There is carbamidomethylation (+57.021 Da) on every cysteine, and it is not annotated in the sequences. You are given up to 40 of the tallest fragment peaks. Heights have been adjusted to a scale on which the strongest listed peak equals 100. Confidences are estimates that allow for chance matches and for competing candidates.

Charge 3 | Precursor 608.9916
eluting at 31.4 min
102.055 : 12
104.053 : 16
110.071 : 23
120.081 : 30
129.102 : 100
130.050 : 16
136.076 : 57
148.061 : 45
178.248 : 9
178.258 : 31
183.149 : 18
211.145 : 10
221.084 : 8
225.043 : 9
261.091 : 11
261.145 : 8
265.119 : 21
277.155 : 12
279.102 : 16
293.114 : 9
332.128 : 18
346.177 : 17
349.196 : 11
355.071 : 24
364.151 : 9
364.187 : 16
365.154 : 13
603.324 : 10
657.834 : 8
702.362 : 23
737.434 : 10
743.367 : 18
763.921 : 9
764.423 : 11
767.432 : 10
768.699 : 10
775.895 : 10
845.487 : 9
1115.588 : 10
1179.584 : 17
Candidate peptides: {"YETLKDTSEKLKQLE": "tentative, 60%"}
Neutral mass: 1823.953 Da
Peak assignments:
102.055 → imm E
130.050 → y(1)-H2O
136.076 → imm Y
148.061 → y(1)
261.145 → y(2)
265.119 → a(2)
293.114 → b(2)
603.324 → precursor-NH3^3

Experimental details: Species sampled: Homo sapiens. The study examines how ACAD10 and ACAD11 metabolize 4-hydroxy fatty acids and how ACAD10 is internally cleaved during maturation. This dataset contains proteomic analysis of HA-tagged ACAD10 pulled down from HepG2 cells, used to map the internal cleavage site of ACAD10 by searching with trypsin or GluC (semi-specific) digestion settings. Conditions of this sample: material: cell lysate affinity pull-down; extract: anti-HA pull-down. Digestion: Glu-C. Mass spectrometer: Orbitrap Fusion Lumos. Fragmentation method: HCD.